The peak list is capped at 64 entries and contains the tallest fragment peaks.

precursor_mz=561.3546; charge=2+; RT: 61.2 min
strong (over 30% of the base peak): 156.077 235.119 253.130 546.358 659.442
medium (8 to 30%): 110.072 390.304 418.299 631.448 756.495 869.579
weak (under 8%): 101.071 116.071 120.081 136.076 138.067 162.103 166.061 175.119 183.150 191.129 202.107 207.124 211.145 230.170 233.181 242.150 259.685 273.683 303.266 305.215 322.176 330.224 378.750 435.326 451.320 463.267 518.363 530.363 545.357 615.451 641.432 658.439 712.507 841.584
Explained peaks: 156.077 = y1, 253.130 = y2, 463.267 = y4, 418.299 = b1, 546.358 = b2, 659.442 = b3, 756.495 = b4, 869.579 = b5, 138.067 = y1-H2O, 235.119 = y2-H2O, 641.432 = b3-H2O, 390.304 = a1, 518.363 = a2, 631.448 = a3, 841.584 = a5, 183.150 = internal IP-CO, 211.145 = internal IP, 242.150 = internal QI, 101.071 = immonium Q, 110.072 = immonium H, 305.215 = whole tag
Assignment: (tmtpro)-LQIPIPH
Chance of being right: 99%
Modifications: a TMTpro tag on the N-terminus
Formula: C47[13C]7H89N11[15N]2O12
Mass error: +1.5 ppm
Intensity explained: 92%
Bond coverage: 6 of 6
Protein match: Mediator of RNA polymerase II transcription subunit 23 (MED23, Q9ULK4)
Location: 443-449
Species: Homo sapiens
Peptide ends: one end was not made by the enzyme

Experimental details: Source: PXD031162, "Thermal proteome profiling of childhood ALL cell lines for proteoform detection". The sample was prepared from Homo sapiens. Experimental condition: material: cells; health: childhood B cell precursor acute lymphoblastic leukemia; extract: soluble protein after heat treatment; fraction: 55. Peptides were generated by digestion with trypsin. Instrument used: Q Exactive HF. Fragmentation used: HCD.